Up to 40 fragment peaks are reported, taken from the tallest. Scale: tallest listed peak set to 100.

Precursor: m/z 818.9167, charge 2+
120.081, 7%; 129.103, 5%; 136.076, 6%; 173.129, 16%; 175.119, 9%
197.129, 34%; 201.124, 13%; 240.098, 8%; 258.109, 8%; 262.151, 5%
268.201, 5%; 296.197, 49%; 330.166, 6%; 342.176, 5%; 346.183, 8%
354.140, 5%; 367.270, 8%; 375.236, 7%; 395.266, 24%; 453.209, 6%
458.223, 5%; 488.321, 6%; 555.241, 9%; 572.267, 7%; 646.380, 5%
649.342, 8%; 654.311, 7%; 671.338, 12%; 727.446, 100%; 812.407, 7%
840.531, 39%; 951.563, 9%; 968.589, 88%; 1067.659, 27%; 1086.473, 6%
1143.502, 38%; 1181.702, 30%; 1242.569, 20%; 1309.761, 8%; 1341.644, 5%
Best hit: [+26.0157]-IGVVVGNC[+57.0215]YGFVGNR
Estimated confidence: probable
Alternatives: none
Theoretical neutral mass: 1635.8191 Da; Mass error: -0.2 ppm; Intensity explained: 35%; Bond coverage: 9 of 14; From protein: Peroxisomal bifunctional enzyme (Ehhadh, Q9DBM2); Neutral mass: 1635.819 Da; Residues the ladder does not order: I1-G2, N7-C8, G10-V12, G13-N14
Annotation:
- 120.081: immonium F
- 136.076: immonium Y
- 175.119: y1
- 197.129: b2
- 268.201: a3
- 296.197: b3
- 346.183: y3
- 367.270: a4
- 395.266: b4
- 649.342: y6
- 812.407: y7
- 1086.473: y9
- 1143.502: y10
- 1242.569: y11
- 1341.644: y12

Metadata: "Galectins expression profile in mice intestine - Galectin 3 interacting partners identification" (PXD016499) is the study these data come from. Source species: Mus musculus. The sample: strain: C57BL/6; material: jejunum enterocytes. The proteins underwent trypsin digestion. Fragmentation was carried out by HCD.